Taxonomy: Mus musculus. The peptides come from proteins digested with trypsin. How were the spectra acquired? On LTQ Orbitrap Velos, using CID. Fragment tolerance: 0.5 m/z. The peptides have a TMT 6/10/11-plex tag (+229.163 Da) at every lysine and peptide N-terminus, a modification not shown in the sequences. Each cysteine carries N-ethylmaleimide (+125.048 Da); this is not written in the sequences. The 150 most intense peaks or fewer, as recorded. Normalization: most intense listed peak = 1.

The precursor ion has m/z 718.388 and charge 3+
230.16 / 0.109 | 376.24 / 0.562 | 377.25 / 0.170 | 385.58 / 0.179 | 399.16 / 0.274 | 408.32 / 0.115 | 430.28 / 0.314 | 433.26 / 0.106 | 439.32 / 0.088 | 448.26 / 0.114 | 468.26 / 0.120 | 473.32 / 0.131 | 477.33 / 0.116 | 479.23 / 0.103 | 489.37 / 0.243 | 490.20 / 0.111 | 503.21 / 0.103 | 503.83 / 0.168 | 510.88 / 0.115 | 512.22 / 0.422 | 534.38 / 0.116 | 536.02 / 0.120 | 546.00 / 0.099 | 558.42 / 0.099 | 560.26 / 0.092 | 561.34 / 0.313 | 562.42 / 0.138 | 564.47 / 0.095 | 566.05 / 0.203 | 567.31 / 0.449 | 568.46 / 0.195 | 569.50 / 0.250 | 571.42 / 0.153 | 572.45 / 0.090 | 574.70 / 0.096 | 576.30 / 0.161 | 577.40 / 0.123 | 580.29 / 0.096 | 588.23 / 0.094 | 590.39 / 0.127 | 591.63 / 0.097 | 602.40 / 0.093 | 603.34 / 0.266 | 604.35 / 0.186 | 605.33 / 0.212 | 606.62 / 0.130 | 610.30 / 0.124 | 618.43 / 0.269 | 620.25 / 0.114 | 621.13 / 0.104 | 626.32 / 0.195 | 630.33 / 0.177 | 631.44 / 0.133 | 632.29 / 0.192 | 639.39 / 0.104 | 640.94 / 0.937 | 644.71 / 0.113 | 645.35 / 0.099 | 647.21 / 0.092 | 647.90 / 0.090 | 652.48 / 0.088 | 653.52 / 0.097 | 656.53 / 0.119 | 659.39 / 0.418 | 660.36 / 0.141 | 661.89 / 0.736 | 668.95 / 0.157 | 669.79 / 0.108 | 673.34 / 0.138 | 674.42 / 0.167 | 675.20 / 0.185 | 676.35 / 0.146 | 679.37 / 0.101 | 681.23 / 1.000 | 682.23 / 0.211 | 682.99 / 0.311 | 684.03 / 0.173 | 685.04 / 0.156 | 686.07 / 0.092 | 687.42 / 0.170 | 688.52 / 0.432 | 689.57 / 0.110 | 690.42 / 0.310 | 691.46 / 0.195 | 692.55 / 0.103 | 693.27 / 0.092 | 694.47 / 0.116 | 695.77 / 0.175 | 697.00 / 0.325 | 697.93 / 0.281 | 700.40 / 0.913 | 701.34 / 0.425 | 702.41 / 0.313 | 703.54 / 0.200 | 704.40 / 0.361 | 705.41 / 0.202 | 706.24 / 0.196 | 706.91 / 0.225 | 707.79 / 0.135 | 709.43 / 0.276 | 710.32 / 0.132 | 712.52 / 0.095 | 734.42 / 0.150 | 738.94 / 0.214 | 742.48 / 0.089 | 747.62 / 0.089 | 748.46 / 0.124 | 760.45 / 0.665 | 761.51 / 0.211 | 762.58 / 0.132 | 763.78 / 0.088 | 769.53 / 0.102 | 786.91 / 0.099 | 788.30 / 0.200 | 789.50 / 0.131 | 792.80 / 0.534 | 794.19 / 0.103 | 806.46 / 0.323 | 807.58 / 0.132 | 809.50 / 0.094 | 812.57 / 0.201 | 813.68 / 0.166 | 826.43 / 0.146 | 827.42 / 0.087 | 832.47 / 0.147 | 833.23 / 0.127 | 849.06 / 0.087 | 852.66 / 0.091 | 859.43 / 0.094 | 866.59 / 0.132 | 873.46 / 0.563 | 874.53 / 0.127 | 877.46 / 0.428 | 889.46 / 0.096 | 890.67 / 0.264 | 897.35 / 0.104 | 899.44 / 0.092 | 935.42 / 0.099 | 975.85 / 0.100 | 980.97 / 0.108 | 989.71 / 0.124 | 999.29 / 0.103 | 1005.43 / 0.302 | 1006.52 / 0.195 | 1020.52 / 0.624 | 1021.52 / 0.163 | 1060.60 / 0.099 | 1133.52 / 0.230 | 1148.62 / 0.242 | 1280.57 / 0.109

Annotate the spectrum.
y3+ +SHR: 399.16
y4+ +L: 512.22
y5+ +F: 659.39
y6+ +T: 760.45
y7+ +L: 873.46
y8+ +F: 1020.52
y8++: 510.88
y9+ +Q: 1148.62
y11++ +AQ: 674.42
b2+ +SM: 448.26
b3+ +I: 561.34
b4+ +G: 618.43
b6+ +ST: 806.46
b7+ +A: 877.46
b8+ +Q: 1005.43
b9+ +Q: 1133.52
b9++: 567.31
b10+ +F: 1280.57
b10++: 640.94
b2-H2O+: 430.28
b7-H2O+: 859.43
b11-H2O++: 688.52
b3+ M+1: 562.42
y5+ M+1: 660.36
y6+ M+1: 761.51
b6+ M+1: 807.58
y7+ M+1: 874.53
b8+ M+1: 1006.52
y8+ M+1: 1021.52

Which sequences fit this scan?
{"SMIGSTAQQFLTFLSHR": "very strong"}